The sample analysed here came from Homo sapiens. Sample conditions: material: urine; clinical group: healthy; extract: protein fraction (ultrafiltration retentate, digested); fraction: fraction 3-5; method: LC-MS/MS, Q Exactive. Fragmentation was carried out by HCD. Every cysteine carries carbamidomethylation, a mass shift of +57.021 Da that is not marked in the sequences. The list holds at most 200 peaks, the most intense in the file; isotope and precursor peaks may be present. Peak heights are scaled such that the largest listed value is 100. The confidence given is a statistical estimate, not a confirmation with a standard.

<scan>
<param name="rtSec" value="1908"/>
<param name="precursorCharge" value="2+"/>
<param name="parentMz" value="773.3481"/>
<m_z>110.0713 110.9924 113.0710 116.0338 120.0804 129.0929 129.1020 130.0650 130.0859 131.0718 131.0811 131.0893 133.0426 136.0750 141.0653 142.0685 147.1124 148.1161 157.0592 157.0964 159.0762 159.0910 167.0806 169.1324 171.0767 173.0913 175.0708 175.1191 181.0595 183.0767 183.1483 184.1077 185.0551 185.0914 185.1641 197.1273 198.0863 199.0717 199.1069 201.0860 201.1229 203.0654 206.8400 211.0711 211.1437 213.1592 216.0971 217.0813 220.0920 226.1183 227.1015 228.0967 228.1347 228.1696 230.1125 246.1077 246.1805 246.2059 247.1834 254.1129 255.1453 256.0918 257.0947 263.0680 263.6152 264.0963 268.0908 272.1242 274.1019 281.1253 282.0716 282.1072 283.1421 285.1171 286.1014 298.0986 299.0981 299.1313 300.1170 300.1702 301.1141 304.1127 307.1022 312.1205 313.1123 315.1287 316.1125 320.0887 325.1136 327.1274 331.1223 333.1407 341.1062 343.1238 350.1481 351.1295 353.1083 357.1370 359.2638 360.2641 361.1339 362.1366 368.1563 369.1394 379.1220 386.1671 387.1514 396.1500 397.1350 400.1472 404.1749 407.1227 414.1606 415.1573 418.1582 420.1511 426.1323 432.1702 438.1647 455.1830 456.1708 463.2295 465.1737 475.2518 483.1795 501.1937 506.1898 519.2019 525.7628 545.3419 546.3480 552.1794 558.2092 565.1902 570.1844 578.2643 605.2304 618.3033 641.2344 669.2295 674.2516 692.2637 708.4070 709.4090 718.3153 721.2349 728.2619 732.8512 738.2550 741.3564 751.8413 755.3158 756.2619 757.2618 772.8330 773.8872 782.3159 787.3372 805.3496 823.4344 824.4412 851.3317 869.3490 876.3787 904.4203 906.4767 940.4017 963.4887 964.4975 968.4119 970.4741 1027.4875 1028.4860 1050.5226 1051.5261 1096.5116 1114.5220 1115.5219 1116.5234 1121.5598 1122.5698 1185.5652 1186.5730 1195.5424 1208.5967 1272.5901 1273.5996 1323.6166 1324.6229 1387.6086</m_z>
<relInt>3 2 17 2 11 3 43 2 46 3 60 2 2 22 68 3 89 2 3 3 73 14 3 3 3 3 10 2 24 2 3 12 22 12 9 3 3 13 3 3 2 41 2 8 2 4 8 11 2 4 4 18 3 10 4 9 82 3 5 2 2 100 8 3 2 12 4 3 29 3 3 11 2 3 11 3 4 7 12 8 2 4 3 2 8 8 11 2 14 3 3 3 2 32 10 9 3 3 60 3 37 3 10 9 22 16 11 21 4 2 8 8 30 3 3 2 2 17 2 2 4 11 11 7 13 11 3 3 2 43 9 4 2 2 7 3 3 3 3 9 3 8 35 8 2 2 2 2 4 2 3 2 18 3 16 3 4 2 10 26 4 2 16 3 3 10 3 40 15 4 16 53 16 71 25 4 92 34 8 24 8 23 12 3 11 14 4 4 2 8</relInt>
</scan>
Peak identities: 129.1020 is y1-H2O, 130.0859 is y1-NH3, 131.0811 is a2, 131.0893 is y1-NH3 isotope, 136.0750 is imm(Y), 141.0653 is b2-H2O, 142.0685 is b2-H2O isotope, 147.1124 is y1, 148.1161 is y1 isotope, 159.0762 is b2, 159.0910 is imm(W), 175.0708 is int. DS-CO, 185.0551 is int. DS-H2O, 185.1641 is int. IV-CO, 198.0863 is int. ASG-H2O, 199.0717 is int. TD-H2O, 203.0654 is int. DS, 213.1592 is int. IV, 216.0971 is int. ASG, 217.0813 is int. TD, 228.1696 is y2-H2O, 246.1077 is a3, 246.1805 is y2, 247.1834 is y2 isotope, 256.0918 is b3-H2O, 257.0947 is b3-H2O isotope, 263.0680 is int. M[+15.9949]D, 274.1019 is b3, 286.1014 is int. TDS-H2O, 300.1702 is int. WI, 304.1127 is int. TDS, 320.0887 is int. GM[+15.9949]D, 333.1407 is a4, 343.1238 is b4-H2O, 350.1481 is int. YW, 359.2638 is y3, 360.2641 is y3 isotope, 361.1339 is b4, 362.1366 is b4 isotope, 404.1749 is a5, 407.1227 is int. SGM[+15.9949]D, 414.1606 is b5-H2O, 426.1323 is int. M[+15.9949]DY, 432.1702 is b5, 463.2295 is int. YWI, 465.1737 is int. DYW, 501.1937 is b6-H2O, 519.2019 is b6, 545.3419 is y4, 546.3480 is y4 isotope, 558.2092 is b7-H2O, 708.4070 is y5, 709.4090 is y5 isotope, 823.4344 is y6, 824.4412 is y6 isotope, 963.4887 is y8-CH4SO, 964.4975 is y8-CH4SO isotope, 970.4741 is y7, 1027.4875 is y8, 1028.4860 is y8 isotope, 1050.5226 is y9-CH4SO, 1051.5261 is y9-CH4SO isotope, 1096.5116 is y9-H2O, 1114.5220 is y9, 1115.5219 is y9 isotope, 1116.5234 is y9 2nd isotope, 1121.5598 is y10-CH4SO, 1122.5698 is y10-CH4SO isotope, 1185.5652 is y10, 1186.5730 is y10 isotope, 1208.5967 is y11-CH4SO, 1272.5901 is y11, 1273.5996 is y11 isotope, 1323.6166 is y12-CH4SO, 1324.6229 is y12-CH4SO isotope, 1387.6086 is y12
Top candidate: GTDSASGM[+15.9949]DYWIVK
Assignment confidence: very strong
Modified residues: oxidation on M8; Chemical formula: C67H100N16O24S; Error: -0.0 ppm; Matched intensity: 73%; Backbone bonds with an ion: 12 of 13; From protein: Dipeptidyl peptidase 1 (CTSC, P53634); Residues: 413-426; Protein's organism: Homo sapiens; Residues the ladder does not order: G1-T2